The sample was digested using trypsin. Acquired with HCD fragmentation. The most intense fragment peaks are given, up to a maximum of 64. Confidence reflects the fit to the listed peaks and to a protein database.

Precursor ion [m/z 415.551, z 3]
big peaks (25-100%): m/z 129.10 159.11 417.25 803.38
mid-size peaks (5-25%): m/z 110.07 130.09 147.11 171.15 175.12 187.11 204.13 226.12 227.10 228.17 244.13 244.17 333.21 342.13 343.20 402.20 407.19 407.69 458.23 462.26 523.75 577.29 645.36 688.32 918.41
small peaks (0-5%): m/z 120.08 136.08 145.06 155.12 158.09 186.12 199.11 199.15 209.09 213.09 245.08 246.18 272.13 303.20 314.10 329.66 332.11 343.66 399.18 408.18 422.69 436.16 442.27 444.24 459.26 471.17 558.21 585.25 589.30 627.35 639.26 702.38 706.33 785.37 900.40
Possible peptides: {"VVKDPEDESVK": 0.99}
Modifications: none
Monoisotopic mass: 1243.6296 Da
Explained intensity: 57%
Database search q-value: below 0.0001
Observed mass: 1243.631 Da
Residues the ladder does not order: none
Marked peaks: y1-H2O = 129.10, y1-NH3 = 130.09, y1 = 147.11, b3-H2O++ = 155.12, a2 = 171.15, b2 = 199.15, y2-H2O = 228.17, y2 = 246.18, int DES-H2O = 314.10, int DES = 332.11, y3 = 333.21, int DPE = 342.13, int VKD = 343.20, y7++ = 402.20, b4 = 442.27, y4-H2O = 444.24, y4 = 462.26, int PEDE = 471.17, y9++ = 523.75, int PEDES = 558.21, y5 = 577.29, y6-H2O = 688.32, y6 = 706.33, y7-H2O = 785.37, y7 = 803.38, y8-H2O = 900.40, y8 = 918.41